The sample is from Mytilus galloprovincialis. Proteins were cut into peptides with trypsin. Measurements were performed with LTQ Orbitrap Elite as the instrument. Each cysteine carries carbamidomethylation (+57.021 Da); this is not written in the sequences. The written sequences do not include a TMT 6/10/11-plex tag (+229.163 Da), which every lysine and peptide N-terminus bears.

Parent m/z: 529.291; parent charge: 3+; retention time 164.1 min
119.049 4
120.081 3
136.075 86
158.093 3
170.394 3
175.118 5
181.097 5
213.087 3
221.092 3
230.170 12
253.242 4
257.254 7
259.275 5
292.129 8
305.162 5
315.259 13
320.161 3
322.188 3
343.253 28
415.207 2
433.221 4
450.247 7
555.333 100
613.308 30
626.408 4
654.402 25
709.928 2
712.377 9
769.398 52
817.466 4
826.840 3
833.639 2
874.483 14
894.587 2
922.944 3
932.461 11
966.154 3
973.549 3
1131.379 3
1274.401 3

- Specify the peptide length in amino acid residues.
  Residues: 11.

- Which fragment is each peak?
  175.118 (y1+ +R), 322.188 (y2+ +F), 450.247 (y3+ +Q), 613.308 (y4+ +Y), 712.377 (y5+ +V), 769.398 (y6+ +G), 932.461 (y7+ +Y), 415.207 (y10+++ +PDV), 343.253 (b1+ +L), 555.333 (b3+ +PD), 654.402 (b4+ +V), 817.466 (b5+ +Y), 874.483 (b6+ +G), 973.549 (b7+ +V), 158.093 (y1-NH3+), 305.162 (y2-NH3+), 433.221 (y3-NH3+), 315.259 (a1+), 626.408 (a4+), 213.087 (int PD), 221.092 (int YG), 292.129 (int YQ), 320.161 (int VYG), 120.081 (Imm-F), 136.075 (Imm-Y), 230.170 (intact tag)

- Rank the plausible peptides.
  {"LPDVYGVYQFR": "very strong"}